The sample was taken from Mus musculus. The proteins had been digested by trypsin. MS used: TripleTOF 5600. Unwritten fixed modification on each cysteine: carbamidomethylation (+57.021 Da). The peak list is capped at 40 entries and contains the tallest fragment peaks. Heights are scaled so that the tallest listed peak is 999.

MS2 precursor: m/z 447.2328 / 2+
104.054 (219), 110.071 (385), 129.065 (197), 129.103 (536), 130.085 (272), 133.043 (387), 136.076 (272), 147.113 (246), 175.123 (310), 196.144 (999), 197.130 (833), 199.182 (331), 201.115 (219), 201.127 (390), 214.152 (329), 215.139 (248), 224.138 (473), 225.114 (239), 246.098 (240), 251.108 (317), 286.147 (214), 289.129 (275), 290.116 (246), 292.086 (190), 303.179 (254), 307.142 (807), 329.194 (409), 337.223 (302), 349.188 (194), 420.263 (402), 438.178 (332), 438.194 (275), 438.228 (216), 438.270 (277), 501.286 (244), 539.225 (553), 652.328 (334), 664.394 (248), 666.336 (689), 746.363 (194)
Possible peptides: {"QILTMCK": "confident, 99%"}
Modifications: only the fixed ones | Elemental formula: C37H68N10O11S2 | Monoisotopic mass: 892.4510 Da | Precursor mass error: +0.0 ppm | Protein's organism: Mus musculus | Order taken from the database: Q1-I2
Matched peaks: {"104.054": "imm. M", "129.103": "y1-H2O", "130.085": "y1-NH3", "133.043": "imm. C(cam)", "147.113": "y1", "214.152": "a2", "224.138": "b2-H2O", "289.129": "y2-H2O", "290.116": "y2-NH3", "307.142": "y2", "337.223": "b3-H2O", "438.178": "y3", "438.228": "prec-H2O++", "438.270": "b4-H2O", "539.225": "y4", "652.328": "y5"}